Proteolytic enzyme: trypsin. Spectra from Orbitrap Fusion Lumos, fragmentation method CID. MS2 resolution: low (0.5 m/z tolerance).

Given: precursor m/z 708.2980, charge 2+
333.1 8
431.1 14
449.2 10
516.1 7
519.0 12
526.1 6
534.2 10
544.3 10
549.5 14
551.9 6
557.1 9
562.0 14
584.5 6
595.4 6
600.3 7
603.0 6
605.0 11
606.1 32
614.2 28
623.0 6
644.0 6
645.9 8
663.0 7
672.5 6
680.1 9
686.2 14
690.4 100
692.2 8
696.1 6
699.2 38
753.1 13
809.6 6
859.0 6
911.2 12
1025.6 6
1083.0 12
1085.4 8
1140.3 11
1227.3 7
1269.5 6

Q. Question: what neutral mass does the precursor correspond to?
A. The m/z less the proton mass (1.00728), all multiplied by 2, is 1414.581 Da.

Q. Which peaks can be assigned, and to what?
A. 699.2 [precursor-H2O 2+], 606.1 [y5], 614.2 [y11 2+], 562.0 [b6], 753.1 [y6], 911.2 [y8], 519.0 [y4], 1140.3 [y10 or b11], 680.1 [y12 2+], 645.9 [b7-NH3], 333.1 [y3], 663.0 [b7], 1227.3 [y11]

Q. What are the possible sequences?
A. GMSDNGTFSWGEK
How sure: almost certain, 99%

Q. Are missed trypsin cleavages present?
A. No missed cleavages.

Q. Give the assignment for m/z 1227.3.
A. The peak at m/z 1227.3 is the ion y11, which here means the last 11 residues (SDNGTFSWGEK), charge 1+.

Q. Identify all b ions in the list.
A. b6 and b7.